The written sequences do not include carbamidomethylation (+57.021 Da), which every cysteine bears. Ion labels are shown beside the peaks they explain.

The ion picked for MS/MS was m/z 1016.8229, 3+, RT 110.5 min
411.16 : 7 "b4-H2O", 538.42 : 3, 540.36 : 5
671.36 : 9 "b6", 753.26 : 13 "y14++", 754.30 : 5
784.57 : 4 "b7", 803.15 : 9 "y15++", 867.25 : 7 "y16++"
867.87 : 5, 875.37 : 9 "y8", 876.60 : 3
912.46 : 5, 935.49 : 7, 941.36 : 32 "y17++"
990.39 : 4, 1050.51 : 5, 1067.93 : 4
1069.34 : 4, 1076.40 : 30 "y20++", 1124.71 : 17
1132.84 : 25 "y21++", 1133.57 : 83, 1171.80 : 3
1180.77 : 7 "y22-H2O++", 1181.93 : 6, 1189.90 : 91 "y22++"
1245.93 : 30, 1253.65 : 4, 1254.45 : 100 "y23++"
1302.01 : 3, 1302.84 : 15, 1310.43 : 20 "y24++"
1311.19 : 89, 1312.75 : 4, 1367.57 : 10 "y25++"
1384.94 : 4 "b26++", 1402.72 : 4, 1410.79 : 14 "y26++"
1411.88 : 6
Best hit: DISILELNNGVFEVRSTNGDTHLGGEDF
Posterior probability: 99%
Theoretical neutral mass: 3047.4472 Da; Precursor mass error: -0.1 ppm; Cleavages seen: 13 of 27; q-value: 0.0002; Organism: Schizosaccharomyces pombe

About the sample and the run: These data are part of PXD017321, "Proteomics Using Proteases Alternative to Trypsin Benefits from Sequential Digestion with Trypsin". The sample analysed here came from Schizosaccharomyces pombe OY26. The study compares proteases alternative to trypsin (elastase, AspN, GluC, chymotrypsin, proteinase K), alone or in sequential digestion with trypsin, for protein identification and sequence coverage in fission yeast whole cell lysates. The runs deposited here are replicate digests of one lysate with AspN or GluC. The sample: strain: oy26; material: whole cell lysate; extract: in-gel digest with AspN. Proteolysis: Asp-N. Instrument: LTQ Orbitrap Elite (fragmentation by CID). Expect fragment mass errors of up to 0.5 m/z.